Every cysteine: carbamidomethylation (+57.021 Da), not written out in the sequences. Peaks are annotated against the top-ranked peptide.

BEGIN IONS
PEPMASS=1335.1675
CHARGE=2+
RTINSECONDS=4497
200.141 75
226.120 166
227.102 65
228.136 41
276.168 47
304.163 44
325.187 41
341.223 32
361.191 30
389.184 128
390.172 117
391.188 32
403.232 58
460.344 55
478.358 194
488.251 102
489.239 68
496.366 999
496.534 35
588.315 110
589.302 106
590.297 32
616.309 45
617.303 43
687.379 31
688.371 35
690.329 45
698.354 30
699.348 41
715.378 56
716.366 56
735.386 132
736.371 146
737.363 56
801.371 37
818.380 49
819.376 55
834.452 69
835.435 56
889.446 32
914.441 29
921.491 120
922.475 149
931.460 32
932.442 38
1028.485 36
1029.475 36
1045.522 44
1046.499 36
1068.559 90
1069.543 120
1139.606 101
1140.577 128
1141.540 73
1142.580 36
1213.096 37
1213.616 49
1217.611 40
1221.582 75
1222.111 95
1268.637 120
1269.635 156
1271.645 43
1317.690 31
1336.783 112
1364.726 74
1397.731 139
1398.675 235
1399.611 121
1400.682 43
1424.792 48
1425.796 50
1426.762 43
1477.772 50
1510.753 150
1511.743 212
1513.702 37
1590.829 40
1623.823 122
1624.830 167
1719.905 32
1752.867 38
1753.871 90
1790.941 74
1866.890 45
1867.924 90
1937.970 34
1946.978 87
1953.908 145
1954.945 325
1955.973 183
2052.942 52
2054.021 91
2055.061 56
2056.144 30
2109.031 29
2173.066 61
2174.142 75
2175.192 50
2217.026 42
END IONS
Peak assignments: 304.163 (y2 +ER) | 403.232 (y3 +V) | 589.302 (y5 +GQ[Deamidated]) | 736.371 (y6 +F) | 835.435 (y7 +V) | 922.475 (y8 +S) | 1069.543 (y9 +F) | 1140.577 (y10 +A) | 1269.635 (y11 +E) | 1398.675 (y12 +E) | 1511.743 (y13 +L) | 1624.830 (y14 +L) | 1753.871 (y15 +E) | 1867.924 (y16 +N) | 1954.945 (y17 +S) | 2054.021 (y18 +V) | 1221.582 (y21++ +PQY) | 228.136 (b2 +NL) | 325.187 (b3 +P) | 616.309 (b5 +QY) | 715.378 (b6 +V) | 1271.645 (b11) | 1400.682 (b12 +E) | 1213.096 (y21-NH3++) | 698.354 (b6-NH3) | 1028.485 (b9-NH3) | 1141.540 (b10-NH3) | 200.141 (a2) | 588.315 (a5) | 389.184 (int PQY) | 488.251 (int PQYV)
Best match: NLPQYVSNELLEEAFSVFGQ[Deamidated]VER
ID confidence: 0.80
Also possible: something unlisted, probability 0.20
Measured neutral mass: 2668.320 Da

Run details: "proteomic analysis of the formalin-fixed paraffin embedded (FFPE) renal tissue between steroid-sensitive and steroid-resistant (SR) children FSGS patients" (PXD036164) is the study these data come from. The sample originates from Homo sapiens. Sample conditions: material: kidney biopsy, formalin-fixed paraffin-embedded; clinical group: focal segmental glomerulosclerosis (children). The digesting enzyme was trypsin. The spectra come from Q Exactive HF, and fragmentation was by HCD.